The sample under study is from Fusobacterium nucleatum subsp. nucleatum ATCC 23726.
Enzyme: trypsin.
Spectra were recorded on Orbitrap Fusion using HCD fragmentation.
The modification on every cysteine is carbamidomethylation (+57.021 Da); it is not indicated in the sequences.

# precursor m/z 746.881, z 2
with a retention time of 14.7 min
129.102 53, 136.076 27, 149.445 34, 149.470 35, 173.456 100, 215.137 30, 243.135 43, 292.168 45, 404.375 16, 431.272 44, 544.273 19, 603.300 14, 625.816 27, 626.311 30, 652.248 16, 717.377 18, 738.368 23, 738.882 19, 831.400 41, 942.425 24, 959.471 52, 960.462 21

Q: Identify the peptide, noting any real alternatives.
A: LEYKQNNGDAGRK - 0.99

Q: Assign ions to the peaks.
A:
y1-H2O: 129.102
imm Y: 136.076
a2: 215.137
b2: 243.135
int(YK): 292.168
y4: 431.272
y10 2+: 544.273
y11 2+: 625.816
y7: 717.377
p-NH3 2+: 738.368
y8: 831.400
y9-NH3: 942.425
y9: 959.471

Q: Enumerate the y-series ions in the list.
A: y4, y7, y8, y9, y10 and y11.

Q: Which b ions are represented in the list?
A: b2.

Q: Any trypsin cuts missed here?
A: Missed cleavages: 2; C-terminal to K4 and R12.

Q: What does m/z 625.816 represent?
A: m/z 625.816 is labelled y11 2+, which refers to the last 11 residues (YKQNNGDAGRK), charge 2+.